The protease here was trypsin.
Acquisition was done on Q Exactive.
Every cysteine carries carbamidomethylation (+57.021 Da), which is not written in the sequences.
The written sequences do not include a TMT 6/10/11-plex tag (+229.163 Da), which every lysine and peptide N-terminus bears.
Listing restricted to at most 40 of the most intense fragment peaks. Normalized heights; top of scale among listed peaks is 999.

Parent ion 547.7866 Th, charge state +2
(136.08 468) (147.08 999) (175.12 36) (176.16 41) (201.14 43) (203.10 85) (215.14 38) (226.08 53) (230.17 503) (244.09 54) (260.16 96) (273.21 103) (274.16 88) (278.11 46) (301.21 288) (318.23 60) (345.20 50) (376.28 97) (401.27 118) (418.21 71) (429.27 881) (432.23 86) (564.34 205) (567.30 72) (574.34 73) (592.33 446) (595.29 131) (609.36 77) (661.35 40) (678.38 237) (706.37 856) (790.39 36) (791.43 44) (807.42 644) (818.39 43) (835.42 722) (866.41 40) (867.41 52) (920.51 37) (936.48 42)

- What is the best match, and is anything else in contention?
  1. AQYNEIQ (very strong)

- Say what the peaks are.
  y1 at 147.08 | b2 at 429.27 | b4 at 706.37 | b5 at 835.42 | a5 at 807.42 | whole tag at 230.17 | Imm-Y at 136.08 | b3 at 592.33 | b1 at 301.21 | a4 at 678.38 | a3 at 564.34 | a2 at 401.27 | a1 at 273.21 | y2 at 260.16 | internal NE at 244.09 | internal NE-H2O at 226.08 | internal YN at 278.11 | b5-NH3 at 818.39

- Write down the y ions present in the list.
  y1 and y2.